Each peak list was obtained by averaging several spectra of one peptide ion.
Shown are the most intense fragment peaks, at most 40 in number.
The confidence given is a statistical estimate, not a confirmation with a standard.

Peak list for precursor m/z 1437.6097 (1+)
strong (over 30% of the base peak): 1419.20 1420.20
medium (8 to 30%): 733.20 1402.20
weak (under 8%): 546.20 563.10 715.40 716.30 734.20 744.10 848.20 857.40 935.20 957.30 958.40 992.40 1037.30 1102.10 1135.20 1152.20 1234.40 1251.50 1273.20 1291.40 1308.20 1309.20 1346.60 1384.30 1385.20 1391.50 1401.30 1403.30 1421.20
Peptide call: EGVC(cam)GSDGLNMNGK
Estimated confidence: 99%
Alternatives: none found
PTMs: carbamidomethylation on C4; Chemical formula: C55H92N18O23S2; Calculated mass: 1436.6024 Da; Source protein: Succinate dehydrogenase iron-sulfur subunit (sdhB, P07014); Species: Escherichia coli; Order not shown by the fragments: E1-S6, G8-K14
Fragment matches: 733.20 y7, 734.20 y7 13C, 848.20 y8, 1419.20 prec-H2O

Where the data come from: Organism of origin: Escherichia coli. The spectra were recorded with CID fragmentation. MS2 resolution: low (0.5 m/z tolerance).